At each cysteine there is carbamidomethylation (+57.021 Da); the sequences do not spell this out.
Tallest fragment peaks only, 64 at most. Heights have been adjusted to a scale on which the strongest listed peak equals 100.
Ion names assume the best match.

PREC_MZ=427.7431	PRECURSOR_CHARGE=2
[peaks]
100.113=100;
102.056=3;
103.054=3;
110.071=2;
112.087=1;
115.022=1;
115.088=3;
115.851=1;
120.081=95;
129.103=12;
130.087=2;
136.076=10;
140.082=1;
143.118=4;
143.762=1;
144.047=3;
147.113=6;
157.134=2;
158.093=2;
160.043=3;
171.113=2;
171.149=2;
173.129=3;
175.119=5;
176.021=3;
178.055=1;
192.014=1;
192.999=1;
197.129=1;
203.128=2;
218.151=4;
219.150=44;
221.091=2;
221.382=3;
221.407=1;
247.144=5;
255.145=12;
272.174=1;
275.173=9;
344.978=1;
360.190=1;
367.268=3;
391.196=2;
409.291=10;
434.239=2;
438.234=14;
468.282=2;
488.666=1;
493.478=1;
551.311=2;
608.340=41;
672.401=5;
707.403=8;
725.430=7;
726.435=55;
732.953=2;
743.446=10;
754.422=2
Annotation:
120.08 → imm(F)
129.10 → y1-H2O
130.09 → y1-NH3
136.08 → imm(Y)
143.12 → internal-GI-CO
147.11 → y1
171.11 → internal-GI
218.15 → y2
219.15 → a2
221.09 → internal-YG
247.14 → b2
275.17 → y3
391.20 → internal-GIYG
438.23 → y4
551.31 → y5
608.34 → y6
707.40 → y7
Proposed sequence: FVGIYGAK
ID confidence: very high, 99%
Monoisotopic mass: 853.4698 Da
Mass error: +2.2 ppm
Share of listed intensity explained: 50%
Bond coverage: 7 of 7
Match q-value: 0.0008
Residues whose order the peaks leave open: none

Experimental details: Cleavage enzyme: trypsin. Spectra were acquired on Orbitrap Fusion. These are deconvoluted peaks, so an ion of higher charge, the precursor included, can appear at its 1+ m/z.